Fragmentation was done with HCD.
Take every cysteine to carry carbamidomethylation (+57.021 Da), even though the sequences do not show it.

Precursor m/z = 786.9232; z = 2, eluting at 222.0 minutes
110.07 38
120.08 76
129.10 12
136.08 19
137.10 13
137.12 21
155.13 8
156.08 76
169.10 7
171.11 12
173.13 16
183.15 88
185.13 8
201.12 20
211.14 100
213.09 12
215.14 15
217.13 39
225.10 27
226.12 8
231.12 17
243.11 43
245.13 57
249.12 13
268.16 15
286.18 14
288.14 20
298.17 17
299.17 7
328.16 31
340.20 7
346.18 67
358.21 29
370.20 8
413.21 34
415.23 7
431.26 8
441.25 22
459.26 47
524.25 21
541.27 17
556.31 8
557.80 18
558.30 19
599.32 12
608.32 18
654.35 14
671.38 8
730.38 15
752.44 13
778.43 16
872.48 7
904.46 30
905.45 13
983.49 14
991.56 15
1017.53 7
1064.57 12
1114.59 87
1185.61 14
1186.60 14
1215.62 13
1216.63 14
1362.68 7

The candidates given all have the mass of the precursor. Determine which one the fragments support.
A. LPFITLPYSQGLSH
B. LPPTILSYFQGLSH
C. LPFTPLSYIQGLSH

Answer: C
Matched b and y ions by option: 10 for A, 7 for B and 17 for C.

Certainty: 99%
Peaks accounted for: 110.07 immonium H; 120.08 immonium F; 136.08 immonium Y; 156.08 y1+; 171.11 internal GL; 173.13 internal LS-CO; 183.15 a2+; 201.12 internal LS; 211.14 b2+; 217.13 internal PF-CO; 225.10 y2-H2O+; 243.11 y2+; 245.13 internal PF; 249.12 internal FT; 298.17 internal PLS; 299.17 internal IQG; 328.16 internal PFT-H2O; 340.20 b3-H2O+; 346.18 internal PFT; 358.21 b3+; 413.21 y4+; 431.26 a4+; 441.25 b4-H2O+; 459.26 b4+; 524.25 y5-NH3+; 541.27 y5+; 556.31 b5+; 557.80 y10++; 558.30 y10++ 13C; 599.32 y11-H2O++; 608.32 y11++; 654.35 y6+; 730.38 y13++; 904.46 y8+; 1017.53 y9+; 1114.59 y10+; 1215.62 y11+; 1216.63 y11+ 13C; 1362.68 y12+